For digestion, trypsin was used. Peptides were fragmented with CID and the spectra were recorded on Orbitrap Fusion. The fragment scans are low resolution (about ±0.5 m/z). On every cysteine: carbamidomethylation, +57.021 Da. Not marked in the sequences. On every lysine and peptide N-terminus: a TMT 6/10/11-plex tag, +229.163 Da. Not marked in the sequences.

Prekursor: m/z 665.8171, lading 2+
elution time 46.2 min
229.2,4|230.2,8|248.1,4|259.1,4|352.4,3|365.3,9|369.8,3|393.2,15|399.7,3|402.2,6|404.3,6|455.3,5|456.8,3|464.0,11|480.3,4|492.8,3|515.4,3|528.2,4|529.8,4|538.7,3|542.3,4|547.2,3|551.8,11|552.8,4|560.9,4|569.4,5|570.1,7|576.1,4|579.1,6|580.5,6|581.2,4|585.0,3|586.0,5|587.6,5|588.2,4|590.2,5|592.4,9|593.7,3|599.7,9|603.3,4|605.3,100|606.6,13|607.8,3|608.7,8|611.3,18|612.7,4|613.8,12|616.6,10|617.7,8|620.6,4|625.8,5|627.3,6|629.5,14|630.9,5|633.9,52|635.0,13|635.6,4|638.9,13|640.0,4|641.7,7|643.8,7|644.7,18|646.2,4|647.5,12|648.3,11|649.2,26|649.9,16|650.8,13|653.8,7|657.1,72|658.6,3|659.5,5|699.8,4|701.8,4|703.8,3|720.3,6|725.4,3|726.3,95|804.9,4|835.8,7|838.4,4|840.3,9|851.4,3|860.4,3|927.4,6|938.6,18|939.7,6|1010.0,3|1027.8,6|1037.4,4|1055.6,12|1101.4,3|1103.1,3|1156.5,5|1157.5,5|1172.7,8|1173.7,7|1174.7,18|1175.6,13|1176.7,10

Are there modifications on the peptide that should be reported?
No, there is none to report.

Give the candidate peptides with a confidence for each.
YSMDNSQTR
How sure: almost certain

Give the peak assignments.
y2-NH3 259.1
a1 365.3
b1 393.2
y3 404.3
b2 480.3
y5 605.3
b3 611.3
precursor-H2O^2 657.1
y6 720.3
b4 726.3
b5 840.3
y7 851.4
b6 927.4
b7-H2O 1037.4
b7 1055.6
b8 1156.5

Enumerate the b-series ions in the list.
b1, b2, b3, b4, b5, b6, b7 and b8.

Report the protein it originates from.
dTDP-glucose 4 (PAPYR_163, A0ABQ8UV16), residues 309 to 317.